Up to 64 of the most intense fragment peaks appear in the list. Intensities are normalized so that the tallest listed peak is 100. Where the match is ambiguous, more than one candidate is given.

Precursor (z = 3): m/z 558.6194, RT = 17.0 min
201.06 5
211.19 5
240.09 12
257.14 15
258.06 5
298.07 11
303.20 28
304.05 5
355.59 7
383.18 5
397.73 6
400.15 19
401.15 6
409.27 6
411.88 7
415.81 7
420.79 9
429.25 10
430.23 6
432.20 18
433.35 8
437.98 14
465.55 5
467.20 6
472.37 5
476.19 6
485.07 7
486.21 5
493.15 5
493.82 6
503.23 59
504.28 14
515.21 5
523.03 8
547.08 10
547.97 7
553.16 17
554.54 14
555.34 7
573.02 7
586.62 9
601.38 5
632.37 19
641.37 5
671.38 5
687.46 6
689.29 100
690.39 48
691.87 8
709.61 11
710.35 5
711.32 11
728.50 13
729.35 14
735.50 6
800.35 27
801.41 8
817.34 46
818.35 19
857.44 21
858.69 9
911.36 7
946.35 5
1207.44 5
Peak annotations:
| m/z | ion |
|---|---|
| 303.20 | y2 +QR |
| 432.20 | y3 +E |
| 503.23 | y4 +A |
| 632.37 | y5 +E |
| 689.29 | y6 +G |
| 817.34 | y7 +Q |
| 409.27 | y7²⁺ |
| 946.35 | y8 +E |
| 1207.44 | y11 +SSS |
| 709.61 | y13²⁺ +PL |
| 257.14 | b2 +KK |
| 467.20 | b4 +PL |
| 641.37 | b6 +SS |
| 728.50 | b7 +S |
| 857.44 | b8 +E |
| 429.25 | b8²⁺ |
| 586.62 | b11²⁺ +QGE |
| 671.38 | y6-H2O |
| 800.35 | y7-NH3 |
| 400.15 | y7-H2O²⁺ |
| 240.09 | b2-NH3 |
| 710.35 | b7-H2O |
| 504.28 | y4+i |
| 690.39 | y6+i |
| 801.41 | y7-NH3+i |
| 818.35 | y7+i |
Putative peptide: KKPLSSSEQGEAEQR
Certainty: 99%
Calculated mass: 1672.8380 Da; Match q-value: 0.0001

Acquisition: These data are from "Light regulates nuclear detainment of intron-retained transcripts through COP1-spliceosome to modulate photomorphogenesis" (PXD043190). Taxonomy: Arabidopsis thaliana. Recorded for this sample: genotype: DCS5 overexpression (YFP tag); treatment: immunoprecipitation bait DCS5 (YFP tag). The protein sample was treated with trypsin for digestion. Mass spectrometer Orbitrap Fusion, fragmentation HCD. Expect fragment mass errors of up to 0.5 m/z.